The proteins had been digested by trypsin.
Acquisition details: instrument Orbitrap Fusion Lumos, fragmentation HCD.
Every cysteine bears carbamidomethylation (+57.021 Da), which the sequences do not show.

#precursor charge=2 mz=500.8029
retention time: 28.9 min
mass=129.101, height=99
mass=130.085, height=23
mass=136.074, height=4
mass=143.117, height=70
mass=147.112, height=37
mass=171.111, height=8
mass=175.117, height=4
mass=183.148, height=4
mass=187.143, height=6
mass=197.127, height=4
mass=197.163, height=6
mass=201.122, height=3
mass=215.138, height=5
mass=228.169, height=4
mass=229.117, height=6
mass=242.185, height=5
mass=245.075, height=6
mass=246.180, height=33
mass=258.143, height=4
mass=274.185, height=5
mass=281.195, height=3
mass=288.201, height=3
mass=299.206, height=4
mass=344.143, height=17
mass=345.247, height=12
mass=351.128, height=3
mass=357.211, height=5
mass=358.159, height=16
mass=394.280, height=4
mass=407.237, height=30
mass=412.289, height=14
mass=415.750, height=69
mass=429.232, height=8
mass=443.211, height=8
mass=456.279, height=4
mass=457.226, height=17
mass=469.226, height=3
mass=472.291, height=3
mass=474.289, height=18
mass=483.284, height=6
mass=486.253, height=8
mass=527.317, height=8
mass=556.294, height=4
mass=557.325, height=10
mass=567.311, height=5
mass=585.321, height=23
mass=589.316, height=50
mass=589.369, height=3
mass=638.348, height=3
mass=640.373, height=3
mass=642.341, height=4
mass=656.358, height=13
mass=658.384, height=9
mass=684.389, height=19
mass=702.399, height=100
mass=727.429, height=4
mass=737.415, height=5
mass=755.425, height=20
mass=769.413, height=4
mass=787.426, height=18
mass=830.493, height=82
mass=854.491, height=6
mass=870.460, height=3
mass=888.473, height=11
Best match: GIKIDEVVK, 99%
Calculated mass: 999.5964 Da | Backbone bonds with an ion: 8 of 8 | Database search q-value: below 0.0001 | Measured neutral mass: 999.591 Da | Order not shown by the fragments: none
Fragment annotation: [(129.10, "y_1-H2O"), (130.09, "y_1-NH3"), (143.12, "a_2"), (147.11, "y_1"), (171.11, "b_2"), (201.12, "int. ID-CO"), (228.17, "y_2-H2O"), (229.12, "int. ID"), (242.19, "int. IK"), (245.08, "int. DE"), (246.18, "y_2"), (281.20, "b_3-H2O"), (299.21, "b_3"), (344.14, "int. DEV"), (345.25, "y_3"), (357.21, "int. KID"), (358.16, "int. IDE"), (394.28, "b_4-H2O"), (407.24, "y_7-NH3^2+"), (412.29, "b_4"), (415.75, "y_7^2+"), (443.21, "int. DEVV"), (456.28, "y_4-H2O"), (457.23, "int. IDEV"), (472.29, "y_8^2+"), (474.29, "y_4"), (486.25, "int. KIDE"), (527.32, "b_5"), (589.32, "y_5"), (638.35, "b_6-H2O"), (656.36, "b_6"), (684.39, "y_6-H2O"), (702.40, "y_6"), (727.43, "a_7"), (737.42, "b_7-H2O"), (755.43, "b_7"), (830.49, "y_7"), (854.49, "b_8")]